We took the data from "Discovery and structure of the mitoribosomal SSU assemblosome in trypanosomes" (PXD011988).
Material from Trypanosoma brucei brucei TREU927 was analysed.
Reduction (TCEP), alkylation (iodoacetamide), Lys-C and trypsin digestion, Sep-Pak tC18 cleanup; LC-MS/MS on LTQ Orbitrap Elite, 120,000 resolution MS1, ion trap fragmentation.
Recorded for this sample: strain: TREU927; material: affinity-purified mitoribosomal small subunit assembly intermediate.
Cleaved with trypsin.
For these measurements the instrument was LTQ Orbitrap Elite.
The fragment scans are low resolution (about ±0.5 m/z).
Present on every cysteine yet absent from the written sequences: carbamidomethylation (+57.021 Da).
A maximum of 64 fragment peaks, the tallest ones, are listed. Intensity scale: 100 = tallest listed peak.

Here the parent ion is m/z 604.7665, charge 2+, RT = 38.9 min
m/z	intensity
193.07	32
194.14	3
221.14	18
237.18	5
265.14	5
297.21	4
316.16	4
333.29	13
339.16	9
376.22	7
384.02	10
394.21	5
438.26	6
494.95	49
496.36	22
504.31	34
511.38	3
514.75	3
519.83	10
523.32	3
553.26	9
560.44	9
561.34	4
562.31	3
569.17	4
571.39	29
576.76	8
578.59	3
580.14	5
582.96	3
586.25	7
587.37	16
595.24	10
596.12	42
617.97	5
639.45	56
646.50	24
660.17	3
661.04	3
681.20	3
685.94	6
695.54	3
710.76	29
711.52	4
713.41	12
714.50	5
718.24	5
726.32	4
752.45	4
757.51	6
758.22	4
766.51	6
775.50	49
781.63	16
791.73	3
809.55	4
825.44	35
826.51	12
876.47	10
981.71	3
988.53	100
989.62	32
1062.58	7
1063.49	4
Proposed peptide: GYYDDVYWK [99%]
Molecular formula: C59H73N11O17; Precursor mass error: -0.1 ppm; Intensity explained: 46%; Backbone bonds with an ion: 5 of 8; Source protein: Small ribosomal subunit protein uS5 C-terminal domain-containing protein (Tb10.70.0530, Q38AX6); Protein's organism: Trypanosoma brucei; Observed mass: 1207.518 Da; Residues the ladder does not order: G1-Y2, D4-V6
Ions assigned:
193.07	32	a2+
194.14	3	n/a
221.14	18	b2+
237.18	5	n/a
265.14	5	n/a
297.21	4	n/a
316.16	4	y2-NH3+
333.29	13	y2+
339.16	9	n/a
376.22	7	n/a
384.02	10	n/a
394.21	5	n/a
438.26	6	n/a
494.95	49	y7++
496.36	22	y3+
504.31	34	n/a
511.38	3	n/a
514.75	3	n/a
519.83	10	n/a
523.32	3	n/a
553.26	9	n/a
560.44	9	n/a
561.34	4	n/a
562.31	3	n/a
569.17	4	n/a
571.39	29	n/a
576.76	8	n/a
578.59	3	n/a
580.14	5	n/a
582.96	3	n/a
586.25	7	n/a
587.37	16	n/a
595.24	10	n/a
596.12	42	prec-H2O++
617.97	5	n/a
639.45	56	n/a
646.50	24	n/a
660.17	3	n/a
661.04	3	n/a
681.20	3	n/a
685.94	6	n/a
695.54	3	n/a
710.76	29	n/a
711.52	4	n/a
713.41	12	b6+
714.50	5	b6+ M+1
718.24	5	n/a
726.32	4	n/a
752.45	4	n/a
757.51	6	n/a
758.22	4	n/a
766.51	6	n/a
775.50	49	n/a
781.63	16	n/a
791.73	3	n/a
809.55	4	n/a
825.44	35	y6+
826.51	12	y6+ M+1
876.47	10	b7+
981.71	3	n/a
988.53	100	y7+
989.62	32	y7+ M+1
1062.58	7	b8+
1063.49	4	b8+ M+1